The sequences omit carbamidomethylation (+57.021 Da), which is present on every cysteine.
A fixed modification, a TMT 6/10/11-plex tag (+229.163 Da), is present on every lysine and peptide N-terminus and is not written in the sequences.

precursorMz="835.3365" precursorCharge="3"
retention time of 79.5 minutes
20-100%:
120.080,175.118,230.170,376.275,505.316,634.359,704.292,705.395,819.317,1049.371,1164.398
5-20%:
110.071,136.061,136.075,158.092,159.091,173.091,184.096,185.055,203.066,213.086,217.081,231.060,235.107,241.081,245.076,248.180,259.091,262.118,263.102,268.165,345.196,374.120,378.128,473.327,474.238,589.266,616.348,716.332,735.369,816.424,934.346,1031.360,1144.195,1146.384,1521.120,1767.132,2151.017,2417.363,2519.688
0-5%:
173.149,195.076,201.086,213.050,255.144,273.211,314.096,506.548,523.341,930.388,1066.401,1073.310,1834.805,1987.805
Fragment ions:
120.080	imm F
173.091	internal-EA-28
201.086	internal-EA
203.066	internal-DD-28
217.081	internal-ED-28
230.170	cleaved tag
231.060	internal-DD
235.107	internal-DF-28
241.081	internal-EE-18
245.076	internal-ED
259.091	internal-EE
263.102	internal-DF
345.196	b1
374.120	internal-DEE
376.275	y1
378.128	internal-DDF
474.238	b2
505.316	y2
589.266	b3
616.348	y3-18
634.359	y3
704.292	b4
705.395	y4
816.424	y5-18
819.317	b5
934.346	b6
1031.360	b7-18
1049.371	b7
1146.384	b8-18
1164.398	b8
Potential peptides:
* DEDDDDDDFDDEEAEEK | 99%
Modifications: only the fixed ones; Elemental formula: C95[13C]8H148N20[15N]2O50; Theoretical neutral mass: 2502.9924 Da; Explained intensity: 75%; Organism: Homo sapiens; Peptide ends: one end was not made by the enzyme

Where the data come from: Source organism: Homo sapiens. Cell lysates digested, labelled with tandem mass tags, phosphopeptides enriched by immobilized metal affinity chromatography (stepwise elution fractions); LC-MS/MS on a Q Exactive with MS2-based TMT quantitation. The sample: strain: MIA PaCa-2; material: cells. Proteins were subjected to digestion with trypsin. Instrument used: Q Exactive.